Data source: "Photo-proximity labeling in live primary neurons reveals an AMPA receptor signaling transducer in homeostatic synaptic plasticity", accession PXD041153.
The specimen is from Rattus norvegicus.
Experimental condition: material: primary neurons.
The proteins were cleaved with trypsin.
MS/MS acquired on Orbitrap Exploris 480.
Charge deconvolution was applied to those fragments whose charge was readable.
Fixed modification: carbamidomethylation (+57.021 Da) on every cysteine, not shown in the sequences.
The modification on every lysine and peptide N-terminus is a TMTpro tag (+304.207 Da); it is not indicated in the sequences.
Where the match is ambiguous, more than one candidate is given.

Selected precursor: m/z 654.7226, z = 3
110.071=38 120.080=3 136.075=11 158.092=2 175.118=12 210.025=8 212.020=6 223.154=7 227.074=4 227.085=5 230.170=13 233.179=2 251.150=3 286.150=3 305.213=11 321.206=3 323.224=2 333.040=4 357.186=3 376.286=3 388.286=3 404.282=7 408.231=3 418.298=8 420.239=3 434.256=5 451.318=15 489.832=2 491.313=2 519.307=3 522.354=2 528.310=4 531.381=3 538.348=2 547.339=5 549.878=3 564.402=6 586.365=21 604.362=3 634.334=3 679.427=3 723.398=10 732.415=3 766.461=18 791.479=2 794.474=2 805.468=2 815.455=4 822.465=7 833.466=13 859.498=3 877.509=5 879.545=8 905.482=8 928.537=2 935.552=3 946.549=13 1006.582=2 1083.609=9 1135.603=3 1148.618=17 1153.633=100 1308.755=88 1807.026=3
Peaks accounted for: 451.32 y1 +K | 564.40 y2 +L | 679.43 y3 +D | 766.46 y4 +S | 879.55 y5 +I | 418.30 b1 +L | 531.38 b2 +L | 1083.61 b7 | 110.07 imm H | 305.21 intact tag
Sequence: LLDAHTQISDLK
Confidence: 0.99
Chemical formula: C75[13C]14H150N18[15N]4O26
Theoretical neutral mass: 1961.1443 Da
Bonds covered: 7 of 11
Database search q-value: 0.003
Measured neutral mass: 1961.146 Da